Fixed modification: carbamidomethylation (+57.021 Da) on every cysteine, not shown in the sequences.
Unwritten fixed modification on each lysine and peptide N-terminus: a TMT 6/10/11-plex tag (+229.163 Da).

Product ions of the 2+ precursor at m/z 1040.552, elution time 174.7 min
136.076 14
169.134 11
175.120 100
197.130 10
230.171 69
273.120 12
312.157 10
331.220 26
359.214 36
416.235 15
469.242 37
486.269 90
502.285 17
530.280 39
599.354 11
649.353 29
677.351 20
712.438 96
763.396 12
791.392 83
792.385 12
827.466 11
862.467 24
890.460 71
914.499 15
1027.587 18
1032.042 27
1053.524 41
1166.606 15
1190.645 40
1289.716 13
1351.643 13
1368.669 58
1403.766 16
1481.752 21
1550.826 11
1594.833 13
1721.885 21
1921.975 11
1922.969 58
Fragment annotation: 175.120 (y(1)), 486.269 (y(4)), 599.354 (y(5)), 712.438 (y(6)), 827.466 (y(7)), 914.499 (y(8)), 1027.587 (y(9)), 1190.645 (y(10)), 1289.716 (y(11)), 1403.766 (y(12)), 1550.826 (y(13)), 1721.885 (y(15)), 359.214 (b(1)), 416.235 (b(2)), 530.280 (b(3)), 677.351 (b(4)), 791.392 (b(5)), 890.460 (b(6)), 1053.524 (b(7)), 1166.606 (b(8)), 1368.669 (b(10)), 1481.752 (b(11)), 1594.833 (b(12)), 273.120 (y(2)-NH3), 469.242 (y(4)-NH3), 1351.643 (b(10)-NH3), 331.220 (a(1)), 502.285 (a(3)), 649.353 (a(4)), 763.396 (a(5)), 862.467 (a(6)), 1032.042 (parent-NH3²⁺), 169.134 (int. PV-CO), 197.130 (int. PV), 312.157 (int. PVD), 136.076 (imm(Y)), 230.171 (intact tag)
ID: EGNFNVYLSDLIPVDR, very high, 99%
Modifications: only the fixed ones; Chemical formula: C91[13C]4H147N22[15N]O29; Intensity explained: 94%; Cleavages seen: 13 of 15; From protein: Polypeptide N-acetylgalactosaminyltransferase 5 (GALNT5, Q7Z7M9); Residues: 461-476; Measured neutral mass: 2079.089 Da; Order taken from the database: P13-D15

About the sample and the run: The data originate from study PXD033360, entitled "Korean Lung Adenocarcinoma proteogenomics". The specimen is from Homo sapiens. Experimental condition: material: lung tissue; clinical group: never-smoker lung adenocarcinoma without EGFR or ALK alteration; extract: tryptic peptides, high-pH reversed-phase fraction, global proteome; fraction: 18. The proteins were cleaved with trypsin. Tandem mass spectra were obtained on Q Exactive by means of HCD fragmentation.